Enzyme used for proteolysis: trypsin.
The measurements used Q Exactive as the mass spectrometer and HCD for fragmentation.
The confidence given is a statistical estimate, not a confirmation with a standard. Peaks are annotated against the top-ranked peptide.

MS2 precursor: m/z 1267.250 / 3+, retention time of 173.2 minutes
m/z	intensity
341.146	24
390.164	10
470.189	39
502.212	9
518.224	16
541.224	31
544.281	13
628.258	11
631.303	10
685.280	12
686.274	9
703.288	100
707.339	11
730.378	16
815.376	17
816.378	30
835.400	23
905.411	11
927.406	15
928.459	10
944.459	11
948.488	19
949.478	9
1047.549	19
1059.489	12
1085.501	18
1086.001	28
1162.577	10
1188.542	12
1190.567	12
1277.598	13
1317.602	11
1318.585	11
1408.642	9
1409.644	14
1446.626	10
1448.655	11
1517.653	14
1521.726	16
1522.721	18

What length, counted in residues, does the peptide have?
33 residues.

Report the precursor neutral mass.
3798.728 Da, i.e. (m/z − 1.00728) × 3.

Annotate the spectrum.
341.146	PNE internal
390.164	PEY internal
470.189	PNEE internal
502.212	EEDK internal
518.224	PEYQ internal
541.224	PNEEA internal
544.281	b5+
628.258	PNEEAS internal
631.303	PEYQL internal
685.280	y7-H2O+
686.274	y7-NH3+
703.288	y7+
707.339	b6+
730.378	PEYQLV internal
816.378	y8+
835.400	b7+
944.459	y9+
948.488	b8+
1047.549	b9+
1059.489	y10+
1162.577	b10+
1188.542	y11+
1277.598	b11+
1317.602	y12+
1408.642	b12+
1409.644	b12+ 13C
1446.626	y13+
1517.653	y14+
1521.726	b13+
1522.721	b13+ 13C

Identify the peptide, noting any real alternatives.
IGFPEYQLVDDMIQC(cam)VNFLAEEEDKLPNEEASG (99%)

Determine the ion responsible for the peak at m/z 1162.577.
mz=1162.577; ion=b10+; description=the first 10 residues (IGFPEYQLVD), charge 1+

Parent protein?
Arginine kinase 1 (NEMVEDRAFT_v1g79604, A7RER2), residues 364 to 396.

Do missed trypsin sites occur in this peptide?
Yes; the enzyme missed 1, after K25.